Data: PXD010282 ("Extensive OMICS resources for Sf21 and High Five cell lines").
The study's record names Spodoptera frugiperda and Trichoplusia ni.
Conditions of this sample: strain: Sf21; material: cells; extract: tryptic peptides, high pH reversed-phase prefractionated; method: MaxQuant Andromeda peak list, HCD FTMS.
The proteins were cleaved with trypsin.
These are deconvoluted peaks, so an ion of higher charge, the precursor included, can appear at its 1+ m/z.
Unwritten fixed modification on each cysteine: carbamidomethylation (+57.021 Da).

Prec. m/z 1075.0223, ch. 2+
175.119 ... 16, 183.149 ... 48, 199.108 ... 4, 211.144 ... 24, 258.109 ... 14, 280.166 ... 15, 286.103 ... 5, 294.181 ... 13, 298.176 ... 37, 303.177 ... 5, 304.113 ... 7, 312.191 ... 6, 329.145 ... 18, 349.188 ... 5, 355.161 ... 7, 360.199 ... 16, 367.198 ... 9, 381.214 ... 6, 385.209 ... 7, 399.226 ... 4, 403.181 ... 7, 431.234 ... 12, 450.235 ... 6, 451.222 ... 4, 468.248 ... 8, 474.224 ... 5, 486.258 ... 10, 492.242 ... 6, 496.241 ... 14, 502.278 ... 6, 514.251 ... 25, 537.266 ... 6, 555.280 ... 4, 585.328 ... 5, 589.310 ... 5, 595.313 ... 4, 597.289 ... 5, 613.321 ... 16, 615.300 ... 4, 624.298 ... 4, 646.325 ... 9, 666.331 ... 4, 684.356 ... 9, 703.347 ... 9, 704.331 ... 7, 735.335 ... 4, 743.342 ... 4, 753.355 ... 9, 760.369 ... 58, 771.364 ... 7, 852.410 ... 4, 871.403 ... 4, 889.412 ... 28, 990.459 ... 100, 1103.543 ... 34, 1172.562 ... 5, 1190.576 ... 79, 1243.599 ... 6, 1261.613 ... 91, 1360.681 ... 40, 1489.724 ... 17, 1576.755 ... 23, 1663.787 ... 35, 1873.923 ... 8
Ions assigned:
  990.459 y12
  1261.613 y15
  1190.576 y14
  760.369 y10
  183.149 PI-CO internal
  1360.681 y16
  298.176 PIS internal
  1663.787 y19
  1103.543 y13
  889.412 y11
  514.251 PISSE internal
  211.144 PI internal
  1576.755 y18
  1489.724 y17
  360.199 y4
  613.321 PISSEV internal
  175.119 y1
  280.166 PIS-H2O internal
  258.109 b3-H2O
  294.181 TPI-H2O internal
  431.234 y5
  486.258 b5
  646.325 y8
  703.347 y9
  468.248 b5-H2O
  1873.923 y21
  403.181 SSEV internal
  355.161 b4-H2O
  385.209 PISS internal
  304.113 SSE internal
  502.278 y6
  1243.599 y15-H2O
  312.191 TPI internal
  286.103 SSE-H2O internal
  1172.562 y14-H2O
  589.310 y7
  303.177 y3
  399.226 STPI internal
  871.403 y11-H2O
  743.342 y10-NH3
  555.280 b6-H2O
  199.108 TP internal
ID: SSTPISSEVASITEGGGSAAGGAR
Probability correct: 0.99
Theoretical neutral mass: 2148.0295 Da
Share of listed intensity explained: 86%
Backbone bonds with an ion: 19 of 23
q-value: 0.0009
Order not fixed by the main ion series: S1-T3, P4-I5, G22-A23